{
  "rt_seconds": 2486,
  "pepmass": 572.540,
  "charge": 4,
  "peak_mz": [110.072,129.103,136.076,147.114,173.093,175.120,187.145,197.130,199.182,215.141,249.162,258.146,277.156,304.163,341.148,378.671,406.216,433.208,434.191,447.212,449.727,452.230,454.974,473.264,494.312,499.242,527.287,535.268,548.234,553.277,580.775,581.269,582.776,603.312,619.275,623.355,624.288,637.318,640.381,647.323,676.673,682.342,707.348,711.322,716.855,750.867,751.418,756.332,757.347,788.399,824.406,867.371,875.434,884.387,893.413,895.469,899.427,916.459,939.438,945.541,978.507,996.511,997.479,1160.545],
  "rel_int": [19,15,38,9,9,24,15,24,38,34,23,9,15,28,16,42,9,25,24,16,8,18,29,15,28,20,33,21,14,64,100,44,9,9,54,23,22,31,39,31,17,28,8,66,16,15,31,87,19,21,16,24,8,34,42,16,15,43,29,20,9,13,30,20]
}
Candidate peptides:
#1 [Acetyl]-ELVKEQSGTIYLQHADEER - 99%
Modifications: acetylation on the N-terminus
Share of listed intensity explained: 39%
Species: Homo sapiens
Measured neutral mass: 2286.131 Da
Labelled peaks:
110.072 immonium H
136.076 immonium Y
175.120 y1
304.163 y2
378.671 y6(2+)
433.208 y3
434.191 y7-NH3(2+)
499.242 y8(2+)
548.234 y4
580.775 y9(2+)
619.275 y5
637.318 y10(2+)
707.348 y12-H2O(2+)
750.867 y13-H2O(2+)
756.332 y6
867.371 y7-NH3
884.387 y7
996.511 b9-H2O
997.479 y8
1160.545 y9

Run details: The sample was taken from Homo sapiens. Fragmented using HCD.